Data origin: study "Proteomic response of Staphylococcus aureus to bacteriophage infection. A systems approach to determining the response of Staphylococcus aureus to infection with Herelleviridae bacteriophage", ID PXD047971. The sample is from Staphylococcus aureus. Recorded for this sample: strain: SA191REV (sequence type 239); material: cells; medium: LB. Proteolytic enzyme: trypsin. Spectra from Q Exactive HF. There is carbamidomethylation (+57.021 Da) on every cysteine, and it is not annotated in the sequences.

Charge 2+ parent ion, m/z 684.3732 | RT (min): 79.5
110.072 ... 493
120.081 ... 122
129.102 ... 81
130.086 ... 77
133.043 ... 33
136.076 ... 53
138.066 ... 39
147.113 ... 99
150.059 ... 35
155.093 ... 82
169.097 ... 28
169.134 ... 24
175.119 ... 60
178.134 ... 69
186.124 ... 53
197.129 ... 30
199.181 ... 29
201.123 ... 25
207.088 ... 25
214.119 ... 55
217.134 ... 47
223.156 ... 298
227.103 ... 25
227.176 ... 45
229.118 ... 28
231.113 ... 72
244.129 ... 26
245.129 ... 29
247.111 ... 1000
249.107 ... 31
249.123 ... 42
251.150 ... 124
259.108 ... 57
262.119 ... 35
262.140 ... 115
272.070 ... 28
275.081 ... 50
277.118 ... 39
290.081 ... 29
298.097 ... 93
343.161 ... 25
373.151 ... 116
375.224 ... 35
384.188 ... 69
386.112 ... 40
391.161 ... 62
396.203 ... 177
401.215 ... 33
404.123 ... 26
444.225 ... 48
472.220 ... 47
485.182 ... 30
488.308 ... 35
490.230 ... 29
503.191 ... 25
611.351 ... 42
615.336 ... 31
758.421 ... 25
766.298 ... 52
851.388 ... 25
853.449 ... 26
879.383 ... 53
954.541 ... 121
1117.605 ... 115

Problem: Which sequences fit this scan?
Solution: HIYPVFPIPER [0.90]

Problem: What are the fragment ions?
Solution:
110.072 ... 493 imm H
120.081 ... 122 imm F
129.102 ... 81 ?
130.086 ... 77 ?
133.043 ... 33 ?
136.076 ... 53 imm Y
138.066 ... 39 ?
147.113 ... 99 ?
150.059 ... 35 ?
155.093 ... 82 ?
169.097 ... 28 ?
169.134 ... 24 ?
175.119 ... 60 y_1
178.134 ... 69 ?
186.124 ... 53 ?
197.129 ... 30 ?
199.181 ... 29 ?
201.123 ... 25 ?
207.088 ... 25 ?
214.119 ... 55 ?
217.134 ... 47 ?
223.156 ... 298 a_2
227.103 ... 25 ?
227.176 ... 45 ?
229.118 ... 28 ?
231.113 ... 72 ?
244.129 ... 26 ?
245.129 ... 29 ?
247.111 ... 1000 ?
249.107 ... 31 ?
249.123 ... 42 ?
251.150 ... 124 b_2
259.108 ... 57 ?
262.119 ... 35 ?
262.140 ... 115 ?
272.070 ... 28 ?
275.081 ... 50 ?
277.118 ... 39 ?
290.081 ... 29 ?
298.097 ... 93 ?
343.161 ... 25 ?
373.151 ... 116 ?
375.224 ... 35 ?
384.188 ... 69 y_3-NH3
386.112 ... 40 ?
391.161 ... 62 ?
396.203 ... 177 b_3-H2O
401.215 ... 33 y_3
404.123 ... 26 ?
444.225 ... 48 ?
472.220 ... 47 ?
485.182 ... 30 ?
488.308 ... 35 ?
490.230 ... 29 ?
503.191 ... 25 ?
611.351 ... 42 y_5
615.336 ... 31 ?
758.421 ... 25 y_6
766.298 ... 52 ?
851.388 ... 25 ?
853.449 ... 26 ?
879.383 ... 53 ?
954.541 ... 121 y_8
1117.605 ... 115 y_9

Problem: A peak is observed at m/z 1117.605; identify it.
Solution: mz=1117.605; ion=y_9; description=the last 9 residues (YPVFPIPER), charge 1+

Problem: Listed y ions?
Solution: y1, y3, y5, y6, y8 and y9.